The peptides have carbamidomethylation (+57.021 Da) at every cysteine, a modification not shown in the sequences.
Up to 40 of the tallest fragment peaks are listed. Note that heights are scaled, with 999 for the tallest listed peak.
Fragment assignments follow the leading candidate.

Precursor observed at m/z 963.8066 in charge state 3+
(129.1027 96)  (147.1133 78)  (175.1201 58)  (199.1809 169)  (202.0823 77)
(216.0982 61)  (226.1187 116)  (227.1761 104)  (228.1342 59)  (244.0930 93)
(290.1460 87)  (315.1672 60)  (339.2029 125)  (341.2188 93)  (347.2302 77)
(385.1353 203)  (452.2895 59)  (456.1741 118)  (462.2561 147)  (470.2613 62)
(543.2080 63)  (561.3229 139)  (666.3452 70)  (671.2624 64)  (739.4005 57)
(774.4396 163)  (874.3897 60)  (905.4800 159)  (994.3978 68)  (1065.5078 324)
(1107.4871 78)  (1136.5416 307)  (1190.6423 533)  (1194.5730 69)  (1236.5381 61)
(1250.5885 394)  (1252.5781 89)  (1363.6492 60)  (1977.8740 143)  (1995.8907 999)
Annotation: 147.11 [y1], 347.23 [y3], 462.26 [y4], 561.32 [y5], 774.44 [y7], 905.48 [y8], 1065.51 [y9], 1136.54 [y10], 1250.59 [y11], 1363.65 [y12], 874.39 [b9], 129.10 [y1-H2O], 385.14 [b4-H2O], 456.17 [b5-H2O], 543.21 [b6-H2O], 671.26 [b7-H2O], 1194.57 [b12-H2O], 199.18 [internal-LI-CO], 202.08 [internal-SN], 216.10 [internal-SQ], 226.12 [internal-PQ], 227.18 [internal-LI], 228.13 [internal-NI], 315.17 [internal-ISN], 339.20 [internal-PQL], 452.29 [internal-PQLI]
Suggested sequence: EGTDASQGKPQLISNINACMNVVDTVK 90%
Modified residues: only the fixed ones
Elemental formula: C119H201N35O44S2
Intensity explained: 57%
Cleavages seen: 11 of 26
Protein: T-complex protein 1 subunit eta (Tb09.211.2570, Q38DP9)
Protein's organism: Trypanosoma brucei
Precursor neutral mass: 2888.398 Da
Order not fixed by the main ion series: E1-K9, P10-N15, N21-V22, T25-V26

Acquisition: The biological material was derived from Trypanosoma brucei. Recorded for this sample: material: cells; time: bloodstream form. Digestion protease: trypsin. The instrument in this experiment was Q Exactive. The peak lists were processed by MaxQuant, which moves fragments of known charge to their 1+ m/z.